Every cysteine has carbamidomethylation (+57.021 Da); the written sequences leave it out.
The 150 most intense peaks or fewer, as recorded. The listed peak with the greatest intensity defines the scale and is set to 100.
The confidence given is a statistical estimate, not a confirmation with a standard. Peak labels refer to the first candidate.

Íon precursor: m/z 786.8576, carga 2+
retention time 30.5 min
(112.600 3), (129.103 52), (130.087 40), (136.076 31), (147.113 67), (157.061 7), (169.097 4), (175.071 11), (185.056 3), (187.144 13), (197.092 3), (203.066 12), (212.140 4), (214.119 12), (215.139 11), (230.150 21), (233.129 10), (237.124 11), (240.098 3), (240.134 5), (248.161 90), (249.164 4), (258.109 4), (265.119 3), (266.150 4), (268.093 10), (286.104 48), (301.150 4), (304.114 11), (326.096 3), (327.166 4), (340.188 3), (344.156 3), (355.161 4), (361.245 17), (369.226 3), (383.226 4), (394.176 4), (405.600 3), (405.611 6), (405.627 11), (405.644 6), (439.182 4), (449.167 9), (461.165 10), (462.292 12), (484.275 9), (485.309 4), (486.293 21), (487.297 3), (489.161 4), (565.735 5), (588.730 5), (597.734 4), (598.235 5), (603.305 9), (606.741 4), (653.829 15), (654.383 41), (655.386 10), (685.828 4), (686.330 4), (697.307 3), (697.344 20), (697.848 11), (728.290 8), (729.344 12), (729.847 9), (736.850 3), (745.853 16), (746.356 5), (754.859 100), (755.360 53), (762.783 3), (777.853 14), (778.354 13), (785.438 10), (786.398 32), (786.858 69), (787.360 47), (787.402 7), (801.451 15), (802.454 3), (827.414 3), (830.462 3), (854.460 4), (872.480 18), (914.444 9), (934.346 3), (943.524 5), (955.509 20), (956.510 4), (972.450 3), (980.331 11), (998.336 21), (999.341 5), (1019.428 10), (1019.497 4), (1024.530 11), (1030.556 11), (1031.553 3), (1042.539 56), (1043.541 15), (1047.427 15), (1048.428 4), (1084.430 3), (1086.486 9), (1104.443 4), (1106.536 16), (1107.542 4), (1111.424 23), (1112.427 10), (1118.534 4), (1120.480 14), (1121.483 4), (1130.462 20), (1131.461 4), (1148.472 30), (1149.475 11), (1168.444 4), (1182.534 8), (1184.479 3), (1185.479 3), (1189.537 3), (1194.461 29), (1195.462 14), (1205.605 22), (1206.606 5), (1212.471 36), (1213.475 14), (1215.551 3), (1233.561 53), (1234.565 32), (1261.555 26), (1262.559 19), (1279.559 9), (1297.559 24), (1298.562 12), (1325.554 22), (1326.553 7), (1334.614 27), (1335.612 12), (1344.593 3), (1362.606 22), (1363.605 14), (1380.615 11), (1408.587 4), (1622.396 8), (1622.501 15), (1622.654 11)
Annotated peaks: none
Candidate peptides: no peptide assigned

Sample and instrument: The digest was prepared with trypsin. Fragment spectra were generated by CID and measured on Q Exactive HF.